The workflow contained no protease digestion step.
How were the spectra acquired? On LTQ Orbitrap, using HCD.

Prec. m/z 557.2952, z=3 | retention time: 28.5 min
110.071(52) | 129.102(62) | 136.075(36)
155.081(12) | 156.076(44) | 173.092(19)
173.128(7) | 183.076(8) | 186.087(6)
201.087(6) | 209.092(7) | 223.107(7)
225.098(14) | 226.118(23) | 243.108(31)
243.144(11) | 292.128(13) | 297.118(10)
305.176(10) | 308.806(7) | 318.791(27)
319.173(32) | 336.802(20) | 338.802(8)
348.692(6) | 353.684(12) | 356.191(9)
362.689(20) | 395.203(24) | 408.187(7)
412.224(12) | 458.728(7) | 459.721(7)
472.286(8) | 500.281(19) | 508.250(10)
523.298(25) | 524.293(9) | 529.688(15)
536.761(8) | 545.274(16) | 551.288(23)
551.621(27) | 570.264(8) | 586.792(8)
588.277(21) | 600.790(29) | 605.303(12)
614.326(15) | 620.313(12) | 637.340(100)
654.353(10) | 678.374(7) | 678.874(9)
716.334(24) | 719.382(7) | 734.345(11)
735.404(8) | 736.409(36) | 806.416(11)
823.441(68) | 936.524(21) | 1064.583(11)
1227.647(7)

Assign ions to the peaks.
395.203 -> y3 +YRG, 523.298 -> y4 +K, 637.340 -> y5 +N, 319.173 -> y5++, 736.409 -> y6 +V, 823.441 -> y7 +S, 412.224 -> y7++, 936.524 -> y8 +I, 1064.583 -> y9 +Q, 1227.647 -> y10 +Y, 614.326 -> y10++, 678.374 -> y11++ +K, 201.087 -> b2 +EA, 734.345 -> b6, 620.313 -> y5-NH3, 719.382 -> y6-NH3, 806.416 -> y7-NH3, 183.076 -> b2-H2O, 297.118 -> b3-H2O, 588.277 -> b5-H2O, 716.334 -> b6-H2O, 458.728 -> b8-H2O++, 173.092 -> a2, 551.288 -> precursor-H2O+++, 551.621 -> precursor-NH3+++, 186.087 -> AN internal, 243.144 -> NK internal, 292.128 -> YQ internal, 136.075 -> Y immonium, 678.874 -> y11++ M+1

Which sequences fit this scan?
1. EANKYQISVNKYRG (very strong)

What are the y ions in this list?
y3, y4, y5, y6, y7, y8, y9, y10 and y11.

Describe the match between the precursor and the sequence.
m/z calculated: 557.2934. Resulting error: +3.2 ppm.

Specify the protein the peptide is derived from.
Fibrinogen beta chain (FGB, P02675), residues 364 to 377.

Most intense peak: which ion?
m/z 637.340 represents y5, namely the last 5 residues (NKYRG), charge 1+.